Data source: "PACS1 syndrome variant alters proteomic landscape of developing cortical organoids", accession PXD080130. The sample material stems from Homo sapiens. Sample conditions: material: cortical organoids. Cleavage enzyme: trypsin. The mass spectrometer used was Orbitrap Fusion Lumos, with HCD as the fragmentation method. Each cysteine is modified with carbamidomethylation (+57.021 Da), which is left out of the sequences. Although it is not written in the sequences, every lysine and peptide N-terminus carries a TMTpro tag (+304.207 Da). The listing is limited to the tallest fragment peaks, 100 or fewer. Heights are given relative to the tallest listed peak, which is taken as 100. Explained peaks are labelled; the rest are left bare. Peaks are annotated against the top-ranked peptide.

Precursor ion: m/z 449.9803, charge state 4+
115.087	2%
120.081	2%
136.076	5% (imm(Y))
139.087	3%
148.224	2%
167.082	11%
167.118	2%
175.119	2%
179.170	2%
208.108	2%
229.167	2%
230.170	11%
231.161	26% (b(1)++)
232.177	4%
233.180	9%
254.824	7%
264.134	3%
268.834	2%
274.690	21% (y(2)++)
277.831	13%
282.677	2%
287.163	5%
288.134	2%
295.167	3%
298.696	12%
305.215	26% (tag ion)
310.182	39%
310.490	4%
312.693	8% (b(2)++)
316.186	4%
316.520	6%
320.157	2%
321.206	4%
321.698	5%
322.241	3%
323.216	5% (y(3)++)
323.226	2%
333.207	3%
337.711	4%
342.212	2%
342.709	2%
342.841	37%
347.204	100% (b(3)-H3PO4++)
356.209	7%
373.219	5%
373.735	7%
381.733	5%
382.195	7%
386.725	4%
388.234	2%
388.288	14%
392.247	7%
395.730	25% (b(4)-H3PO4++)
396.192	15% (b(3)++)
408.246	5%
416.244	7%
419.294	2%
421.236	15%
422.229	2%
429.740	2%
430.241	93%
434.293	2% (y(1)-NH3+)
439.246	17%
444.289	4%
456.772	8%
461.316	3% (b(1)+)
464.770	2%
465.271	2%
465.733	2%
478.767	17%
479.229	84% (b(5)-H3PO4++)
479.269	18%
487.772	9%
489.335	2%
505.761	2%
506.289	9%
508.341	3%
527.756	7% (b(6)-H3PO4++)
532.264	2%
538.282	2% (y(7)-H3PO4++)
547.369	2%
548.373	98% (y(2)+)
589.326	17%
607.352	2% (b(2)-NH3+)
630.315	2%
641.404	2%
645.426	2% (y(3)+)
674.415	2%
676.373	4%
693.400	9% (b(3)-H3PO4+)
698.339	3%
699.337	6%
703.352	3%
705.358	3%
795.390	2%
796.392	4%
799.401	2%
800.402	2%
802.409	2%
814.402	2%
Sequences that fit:
1) RYS[Phospho]PS[Phospho]PPPK	secure
Calculated mass: 1795.8920 Da; Error: +0.0 ppm; Intensity explained: 44%; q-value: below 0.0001; Protein: Serine/arginine repetitive matrix protein 1 (SRRM1, Q8IYB3); Residues: 603-611; Neutral mass: 1795.892 Da; Order not fixed by the main ion series: P4-P6, P8-K9